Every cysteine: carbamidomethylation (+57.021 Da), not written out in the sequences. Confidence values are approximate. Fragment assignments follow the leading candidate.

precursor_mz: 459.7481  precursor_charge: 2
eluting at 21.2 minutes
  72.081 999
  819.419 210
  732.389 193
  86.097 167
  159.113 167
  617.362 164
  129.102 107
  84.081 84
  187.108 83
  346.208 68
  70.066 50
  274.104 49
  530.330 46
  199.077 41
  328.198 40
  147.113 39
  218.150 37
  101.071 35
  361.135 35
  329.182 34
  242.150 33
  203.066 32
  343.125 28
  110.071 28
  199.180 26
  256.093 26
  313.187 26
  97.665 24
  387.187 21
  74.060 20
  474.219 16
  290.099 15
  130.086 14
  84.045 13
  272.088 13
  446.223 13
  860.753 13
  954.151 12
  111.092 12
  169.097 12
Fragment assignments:
72.081,immonium V
84.045,immonium Q-NH3
84.081,immonium K-NH3
86.097,immonium L/I
101.071,immonium Q
129.102,y1-H2O
130.086,y1-NH3
147.113,y1
159.113,a2
169.097,b2-H2O
187.108,b2
203.066,int. SD
218.150,y2
242.150,int. LQ
256.093,int. DSA-H2O
272.088,int. SDS-H2O
274.104,int. DSA
290.099,int. SDS
313.187,int. ALQ
328.198,y3-H2O
329.182,y3-NH3
346.208,y3
361.135,int. SDSA
387.187,int. DSAL
530.330,y5
617.362,y6
732.389,y7
819.419,y8
ID: VSDSALQAK, near certain, 99%
Monoisotopic mass: 917.4818 Da | Share of listed intensity explained: 91% | Bonds covered: 7 of 8 | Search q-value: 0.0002 | From protein: Polyadenylate-binding protein (G4VQ61) | Location: 24-32 | Organism: Schistosoma mansoni | Measured neutral mass: 917.482 Da

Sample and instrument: The biological source of the sample is Schistosoma mansoni. Recorded for this sample: material: esophageal fragment; time: adult, 45 days after mouse infection. Digestion protease: trypsin.